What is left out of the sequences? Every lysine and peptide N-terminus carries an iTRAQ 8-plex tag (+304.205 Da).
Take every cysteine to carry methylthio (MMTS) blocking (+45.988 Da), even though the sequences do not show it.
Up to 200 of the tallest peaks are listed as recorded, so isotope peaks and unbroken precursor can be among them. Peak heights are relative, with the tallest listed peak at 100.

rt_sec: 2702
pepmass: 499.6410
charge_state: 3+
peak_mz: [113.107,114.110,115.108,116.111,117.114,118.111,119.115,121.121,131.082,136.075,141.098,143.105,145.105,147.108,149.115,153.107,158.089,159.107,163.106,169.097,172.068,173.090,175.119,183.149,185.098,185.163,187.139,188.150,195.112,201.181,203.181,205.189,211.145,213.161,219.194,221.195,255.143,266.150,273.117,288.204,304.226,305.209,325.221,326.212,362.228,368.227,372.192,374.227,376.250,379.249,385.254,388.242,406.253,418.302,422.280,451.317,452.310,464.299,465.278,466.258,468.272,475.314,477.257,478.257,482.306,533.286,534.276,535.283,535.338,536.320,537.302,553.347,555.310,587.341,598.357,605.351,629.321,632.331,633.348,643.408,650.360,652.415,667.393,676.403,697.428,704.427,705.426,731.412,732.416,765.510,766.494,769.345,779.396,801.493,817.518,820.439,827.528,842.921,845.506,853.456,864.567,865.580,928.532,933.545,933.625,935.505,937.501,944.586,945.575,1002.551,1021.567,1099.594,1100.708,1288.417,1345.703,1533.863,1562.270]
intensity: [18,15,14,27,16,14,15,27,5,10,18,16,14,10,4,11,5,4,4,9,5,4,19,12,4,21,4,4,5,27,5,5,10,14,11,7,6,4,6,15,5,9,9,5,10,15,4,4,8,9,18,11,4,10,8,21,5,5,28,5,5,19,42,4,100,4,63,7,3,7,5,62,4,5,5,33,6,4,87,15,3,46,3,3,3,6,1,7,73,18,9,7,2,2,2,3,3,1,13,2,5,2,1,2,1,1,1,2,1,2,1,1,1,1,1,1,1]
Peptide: GDGVVLVAPPLR - 99%
PTMs: only the fixed ones
Formula: C61[13C]7H117N18[15N]O18
Calculated monoisotopic mass: 1495.9029 Da
Error: -1.2 ppm
Share of listed intensity explained: 67%
Bond coverage: 11 of 11
Species: Homo sapiens
Measured neutral mass: 1495.901 Da
Matched peaks: 175.119 -> y1, 288.204 -> y2, 385.254 -> y3, 482.306 -> y4, 553.347 -> y5, 652.415 -> y6, 765.510 -> y7, 864.567 -> y8, 362.228 -> b1, 477.257 -> b2, 534.276 -> b3, 633.348 -> b4, 732.416 -> b5, 845.506 -> b6, 944.586 -> b7, 368.227 -> y3-NH3, 464.299 -> y4-H2O, 465.278 -> y4-NH3, 536.320 -> y5-NH3, 605.351 -> a4, 704.427 -> a5, 169.097 -> internal AP, 183.149 -> internal PL-CO, 185.163 -> internal VL-CO, 195.112 -> internal PP, 211.145 -> internal PL, 213.161 -> internal VL, 266.150 -> internal APP, 113.107 -> reporter ion, 114.110 -> reporter ion, 115.108 -> reporter ion, 116.111 -> reporter ion, 117.114 -> reporter ion, 118.111 -> reporter ion, 119.115 -> reporter ion, 121.121 -> reporter ion, 478.257 -> b2 isotope, 535.283 -> b3 isotope, 705.426 -> a5 isotope

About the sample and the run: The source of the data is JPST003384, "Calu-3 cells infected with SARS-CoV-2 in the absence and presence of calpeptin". Sample organism: Homo sapiens. Sample conditions: strain: Calu-3; material: cells. The proteins underwent trypsin digestion. MS/MS acquired on TripleTOF 5600.